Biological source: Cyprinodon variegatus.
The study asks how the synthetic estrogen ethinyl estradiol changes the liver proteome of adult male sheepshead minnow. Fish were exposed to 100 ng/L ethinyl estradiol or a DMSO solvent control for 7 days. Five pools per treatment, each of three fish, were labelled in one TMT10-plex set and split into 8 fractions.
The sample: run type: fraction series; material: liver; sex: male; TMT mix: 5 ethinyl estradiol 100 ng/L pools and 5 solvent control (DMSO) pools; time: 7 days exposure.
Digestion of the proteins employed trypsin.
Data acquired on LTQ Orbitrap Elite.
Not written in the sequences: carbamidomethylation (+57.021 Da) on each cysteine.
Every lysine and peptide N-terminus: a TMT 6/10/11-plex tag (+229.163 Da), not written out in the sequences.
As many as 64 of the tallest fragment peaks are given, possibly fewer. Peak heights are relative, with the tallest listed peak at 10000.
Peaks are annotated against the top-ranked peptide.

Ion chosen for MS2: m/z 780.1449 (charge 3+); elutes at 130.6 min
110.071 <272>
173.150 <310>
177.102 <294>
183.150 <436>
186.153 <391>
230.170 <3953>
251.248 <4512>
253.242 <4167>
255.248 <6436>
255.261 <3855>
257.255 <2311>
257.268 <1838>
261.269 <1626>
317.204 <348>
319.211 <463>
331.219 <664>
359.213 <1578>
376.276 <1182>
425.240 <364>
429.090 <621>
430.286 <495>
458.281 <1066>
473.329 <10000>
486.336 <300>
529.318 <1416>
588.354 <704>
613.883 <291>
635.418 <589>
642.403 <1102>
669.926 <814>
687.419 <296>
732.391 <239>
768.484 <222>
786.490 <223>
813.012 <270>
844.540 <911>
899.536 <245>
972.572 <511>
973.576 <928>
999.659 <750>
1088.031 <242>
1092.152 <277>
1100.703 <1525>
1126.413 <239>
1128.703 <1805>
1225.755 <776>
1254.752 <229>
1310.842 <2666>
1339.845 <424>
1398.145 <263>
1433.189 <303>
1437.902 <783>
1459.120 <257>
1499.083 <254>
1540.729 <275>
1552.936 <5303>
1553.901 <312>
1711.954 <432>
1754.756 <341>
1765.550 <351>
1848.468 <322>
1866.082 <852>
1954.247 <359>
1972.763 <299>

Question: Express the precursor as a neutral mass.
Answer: 2337.413 Da, the result of (m/z minus 1.00728) times 3.

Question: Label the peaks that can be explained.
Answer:
376.276	y1 +K
473.329	y2 +P
588.354	y3 +D
687.419	y4 +V
786.490	y5 +V
359.213	b1 +E
458.281	b2 +V
529.318	b3 +A
642.403	b4 +I
999.659	b5 +K
1128.703	b6 +E
1225.755	b7 +P
669.926	b8++ +L
1437.902	b9 +V
1552.936	b10 +D
1866.082	b13 +VVD
768.484	y5-H2O
331.219	a1
430.286	a2
1100.703	a6
425.240	int. PLVD
230.170	tag ion

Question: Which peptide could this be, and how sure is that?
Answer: EVAIKEPLVDVVDPK (prob. 99%)

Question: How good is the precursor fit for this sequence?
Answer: The m/z calculates to 780.1449, so the error is 0.0 ppm.

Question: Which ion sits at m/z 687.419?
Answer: You are looking at y4 at m/z 687.419, which corresponds to the last 4 residues (VDPK), charge 1+.

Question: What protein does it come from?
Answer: type I protein arginine methyltransferase (A0A3Q2CCR9), residues 297 to 311.